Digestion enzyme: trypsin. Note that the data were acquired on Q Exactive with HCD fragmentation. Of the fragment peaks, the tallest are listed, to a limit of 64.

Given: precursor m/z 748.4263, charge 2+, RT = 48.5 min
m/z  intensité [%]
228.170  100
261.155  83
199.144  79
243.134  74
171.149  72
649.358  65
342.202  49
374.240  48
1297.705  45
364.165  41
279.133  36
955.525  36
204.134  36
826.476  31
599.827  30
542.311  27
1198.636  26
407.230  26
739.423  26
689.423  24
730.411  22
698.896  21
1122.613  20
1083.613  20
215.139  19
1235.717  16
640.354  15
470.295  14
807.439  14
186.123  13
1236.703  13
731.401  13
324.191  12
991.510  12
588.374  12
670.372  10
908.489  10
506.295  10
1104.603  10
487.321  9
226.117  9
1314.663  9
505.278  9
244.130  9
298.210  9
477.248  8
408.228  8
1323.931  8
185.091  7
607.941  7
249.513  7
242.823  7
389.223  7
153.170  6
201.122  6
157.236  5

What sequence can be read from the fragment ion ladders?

Neutral mass 1494.838 Da (precursor m/z 748.4263, 2+).

y-ion series, C-terminus onward, starting at 19.018 (water plus a proton):
y2 204.134: +185.116 = perhaps G + K (order unknown)
y3 261.155: +57.021 = G
y4 374.240: +113.085 = L/I
y5 487.321: +113.081 = L/I
y6 588.374: +101.053 = T
y7 689.423: +101.049 = T
y8 826.476: +137.053 = H
y9 955.525: +129.049 = E
y10 1083.613: +128.088 = K
y11 1198.636: +115.023 = D
y12 1297.705: +99.069 = V
Last y ion to MH+: 198.14 = tentatively V + V

b ladder, starting at 1.007 for a proton, read from the N-terminus:
b2 199.144: +198.137 = tentatively V + V
b3 298.210: +99.066 = V
b? 670.372: +372.162 = tentatively W + W
b? 807.439: +137.067 = H
b? 908.489: +101.050 = T
b? 1122.613: +214.124 = perhaps L/I + T (order unknown)
b? 1235.717: +113.104 = L/I
Step from the final b ion to the whole peptide (MH+ - H2O): 242.12 = perhaps E + L/I, or N + Q (order unknown)

What the steps support is <gap 198.137>VDKEHTTLLG<gap 185.116>; they leave the rest open. Read L as L or I.

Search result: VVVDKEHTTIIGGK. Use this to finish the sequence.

VV accounts for the 198.137 gap (calc. 198.137).
GK accounts for the 185.116 gap (calc. 185.116).
The peptide's calculated mass is 1494.841 Da.

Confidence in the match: 99%
Fragment matches:
m/z 261.155: y3
m/z 199.144: b2
m/z 171.149: a2
m/z 649.358: y12++
m/z 374.240: y4
m/z 1297.705: y12
m/z 955.525: y9
m/z 204.134: y2
m/z 826.476: y8
m/z 599.827: y11++
m/z 542.311: y10++
m/z 1198.636: y11
m/z 739.423: prec-H2O++
m/z 689.423: y7
m/z 698.896: y13++
m/z 1122.613: b10
m/z 1083.613: y10
m/z 215.139: internal TI
m/z 1235.717: b11
m/z 640.354: y12-H2O++
m/z 470.295: y5-NH3
m/z 807.439: b7
m/z 186.123: y2-H2O
m/z 991.510: b9-H2O
m/z 588.374: y6
m/z 670.372: b6
m/z 908.489: b8
m/z 1104.603: b10-H2O
m/z 487.321: y5
m/z 505.278: b9++
m/z 244.130: y3-NH3
m/z 298.210: b3